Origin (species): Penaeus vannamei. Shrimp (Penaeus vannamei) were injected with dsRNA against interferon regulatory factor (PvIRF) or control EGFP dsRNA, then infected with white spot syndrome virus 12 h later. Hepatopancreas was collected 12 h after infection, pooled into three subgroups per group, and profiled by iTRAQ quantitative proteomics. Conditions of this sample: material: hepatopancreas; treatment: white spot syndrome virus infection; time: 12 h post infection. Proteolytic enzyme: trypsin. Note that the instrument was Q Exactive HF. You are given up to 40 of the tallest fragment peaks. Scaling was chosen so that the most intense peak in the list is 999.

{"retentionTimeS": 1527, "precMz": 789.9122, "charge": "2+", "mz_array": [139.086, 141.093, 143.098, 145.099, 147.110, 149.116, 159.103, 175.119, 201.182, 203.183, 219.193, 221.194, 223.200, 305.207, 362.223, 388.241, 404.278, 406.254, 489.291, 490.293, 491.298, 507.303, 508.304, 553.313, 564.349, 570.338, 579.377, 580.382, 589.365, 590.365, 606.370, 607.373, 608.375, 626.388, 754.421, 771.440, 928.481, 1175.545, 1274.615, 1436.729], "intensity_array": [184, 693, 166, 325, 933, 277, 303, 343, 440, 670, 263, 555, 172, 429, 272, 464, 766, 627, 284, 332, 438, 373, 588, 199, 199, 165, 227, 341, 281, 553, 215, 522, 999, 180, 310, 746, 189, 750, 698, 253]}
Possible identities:
  [iTRAQ8plex]-VSC[Carbamidomethyl]SSPSPGQLR 90%
Modified residues: an iTRAQ 8-plex tag on the N-terminus and carbamidomethylation on C3 | Elemental formula: C58[13C]7H111N20[15N]O22S | Monoisotopic mass: 1577.8138 Da | Precursor error: -2.5 ppm | Matched intensity: 20% | Backbone bonds with an ion: 5 of 11 | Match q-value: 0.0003 | Species: Penaeus vannamei | Precursor neutral mass: 1577.810 Da
Peak identities: y(1) at 175.12, b(1) at 404.28, y(5)-NH3 at 553.31, y(5) at 570.34, y(7) at 754.42, y(9) at 928.48, y(11) at 1175.55, b(10)-NH3 at 1274.62